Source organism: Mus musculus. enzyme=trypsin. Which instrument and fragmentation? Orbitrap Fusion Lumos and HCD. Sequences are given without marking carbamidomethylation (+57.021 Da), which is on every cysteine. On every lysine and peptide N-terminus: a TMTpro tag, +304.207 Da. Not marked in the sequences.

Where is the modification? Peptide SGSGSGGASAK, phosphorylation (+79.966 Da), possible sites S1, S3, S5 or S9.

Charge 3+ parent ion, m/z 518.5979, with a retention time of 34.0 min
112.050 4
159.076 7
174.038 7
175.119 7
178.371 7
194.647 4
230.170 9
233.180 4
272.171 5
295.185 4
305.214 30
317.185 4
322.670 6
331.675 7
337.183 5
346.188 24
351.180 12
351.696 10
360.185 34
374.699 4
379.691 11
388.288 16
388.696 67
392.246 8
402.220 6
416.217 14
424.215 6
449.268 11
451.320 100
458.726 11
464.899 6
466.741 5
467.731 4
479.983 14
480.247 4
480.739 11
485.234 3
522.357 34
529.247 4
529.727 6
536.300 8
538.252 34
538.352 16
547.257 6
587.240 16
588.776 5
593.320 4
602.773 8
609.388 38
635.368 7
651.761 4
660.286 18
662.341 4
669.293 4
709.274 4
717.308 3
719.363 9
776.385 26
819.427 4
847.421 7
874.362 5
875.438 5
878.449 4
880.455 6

b3 at 536.300 and b4 at 593.320: consistent with S5, not with S3. With the modification on S5 there is a fit to b1 at 392.246, b2 at 449.268 and b3 at 536.300; with it on S1 there is not. The modification must be on S5, not on S9, to fit y3 at 609.388 and b7 at 874.362. S5 is the modified position, so the peptide reads SGSGS[Phospho]GGASAK.

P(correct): 0.99
Assigned peaks:
451.320: y1
609.388: y3
522.357: y2
305.214: intact tag
776.385: b7-H3PO4
449.268: b2
719.363: b6-H3PO4
392.246: b1
536.300: b3
847.421: b8-H3PO4
874.362: b7
593.320: b4
662.341: b5-H3PO4